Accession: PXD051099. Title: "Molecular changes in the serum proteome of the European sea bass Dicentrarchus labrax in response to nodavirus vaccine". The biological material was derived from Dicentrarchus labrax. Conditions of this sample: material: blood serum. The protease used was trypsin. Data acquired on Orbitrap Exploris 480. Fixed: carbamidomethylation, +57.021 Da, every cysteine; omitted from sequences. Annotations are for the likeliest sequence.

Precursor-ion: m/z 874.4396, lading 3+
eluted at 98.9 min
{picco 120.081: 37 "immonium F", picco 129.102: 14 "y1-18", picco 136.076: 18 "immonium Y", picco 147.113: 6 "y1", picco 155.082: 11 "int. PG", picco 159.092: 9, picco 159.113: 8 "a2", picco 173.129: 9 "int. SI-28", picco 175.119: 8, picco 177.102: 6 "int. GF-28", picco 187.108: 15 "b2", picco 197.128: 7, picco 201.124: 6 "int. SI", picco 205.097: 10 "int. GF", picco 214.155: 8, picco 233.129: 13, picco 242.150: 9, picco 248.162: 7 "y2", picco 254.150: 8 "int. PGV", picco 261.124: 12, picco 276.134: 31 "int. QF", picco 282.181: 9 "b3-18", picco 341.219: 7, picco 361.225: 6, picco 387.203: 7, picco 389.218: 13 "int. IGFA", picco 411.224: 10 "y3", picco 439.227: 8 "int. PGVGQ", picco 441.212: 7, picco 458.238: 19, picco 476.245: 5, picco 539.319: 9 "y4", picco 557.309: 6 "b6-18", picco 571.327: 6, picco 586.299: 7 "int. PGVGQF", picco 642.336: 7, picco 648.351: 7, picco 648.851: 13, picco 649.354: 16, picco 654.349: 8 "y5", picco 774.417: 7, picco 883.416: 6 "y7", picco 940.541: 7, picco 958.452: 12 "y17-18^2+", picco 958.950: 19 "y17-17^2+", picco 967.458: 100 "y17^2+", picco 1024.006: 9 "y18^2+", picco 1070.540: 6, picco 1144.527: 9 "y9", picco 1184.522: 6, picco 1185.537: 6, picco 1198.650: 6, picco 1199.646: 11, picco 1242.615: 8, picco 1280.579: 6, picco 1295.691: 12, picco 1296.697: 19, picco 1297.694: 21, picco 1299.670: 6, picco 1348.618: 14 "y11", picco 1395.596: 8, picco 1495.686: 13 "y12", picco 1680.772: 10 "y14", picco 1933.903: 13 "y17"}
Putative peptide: VSIGFAIPGVGQFGFNFNDDKYTK - firm
Modifications: none
Molecular formula: C123H177N29O35
Calculated mass: 2620.2962 Da
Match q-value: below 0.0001
Order not fixed by the main ion series: V1-S2, I3-A6, P8-V10, G11-Q12, G14-F15, N16-F17, N18-D19